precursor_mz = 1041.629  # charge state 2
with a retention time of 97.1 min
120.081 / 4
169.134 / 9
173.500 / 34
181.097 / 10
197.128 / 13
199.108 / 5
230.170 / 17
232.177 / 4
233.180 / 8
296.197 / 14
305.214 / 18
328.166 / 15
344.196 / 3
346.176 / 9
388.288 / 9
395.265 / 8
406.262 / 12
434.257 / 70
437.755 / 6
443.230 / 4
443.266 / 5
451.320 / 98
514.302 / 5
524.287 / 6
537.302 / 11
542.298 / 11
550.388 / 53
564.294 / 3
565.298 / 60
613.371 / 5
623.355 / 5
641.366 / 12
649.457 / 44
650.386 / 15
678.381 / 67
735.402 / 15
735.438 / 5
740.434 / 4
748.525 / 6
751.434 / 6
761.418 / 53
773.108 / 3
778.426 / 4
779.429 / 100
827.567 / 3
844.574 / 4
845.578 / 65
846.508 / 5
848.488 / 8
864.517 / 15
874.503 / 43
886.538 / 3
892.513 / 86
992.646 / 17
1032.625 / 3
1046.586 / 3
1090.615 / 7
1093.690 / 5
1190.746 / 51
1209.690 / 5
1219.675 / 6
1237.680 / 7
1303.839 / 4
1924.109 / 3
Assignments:
451.32	y1 +K(tmtpro)
550.39	y2 +V
649.46	y3 +V
748.53	y4 +V
845.58	y5 +P
992.65	y6 +F
1093.69	y7 +T
1190.75	y8 +P
1303.84	y9 +L
434.26	b1 +(tmtpro)-E
565.30	b2 +M
678.38	b3 +L
779.43	b4 +T
892.51	b5 +L
1090.62	b7 +PT
1237.68	b8 +F
761.42	b4-18
874.50	b5-18
1219.68	b8-18
406.26	a1
537.30	a2
650.39	a3
751.43	a4
864.52	a5
1209.69	a8
1032.63	precursor-18^2
169.13	PV-28 internal
181.10	PT-18 internal
197.13	PV internal
199.11	PT internal
296.20	PVV internal
328.17	MLT-18 internal
344.20	FPV internal
346.18	MLT internal
395.27	PVVV internal
443.23	PTFP internal
443.27	FPVV internal
542.30	PTFPV internal
641.37	PTFPVV internal
120.08	Imm-F
305.21	whole tag
Interpretation: (tmtpro)-EMLTLPTFPVVVK(tmtpro) (prob. 99%)
Modifications: a TMTpro tag on the N-terminus and a TMTpro tag on K13 | Molecular formula: C86[13C]14H166N16[15N]4O24S | Bonds covered: 12 of 12 | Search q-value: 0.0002 | Protein: Synapsin-2 (Syn2, Q63537) | Protein's organism: Rattus norvegicus

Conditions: Species sampled: Rattus norvegicus. The sample: material: whole brain. The enzyme used for digestion was trypsin. Instrument: Orbitrap Fusion, HCD.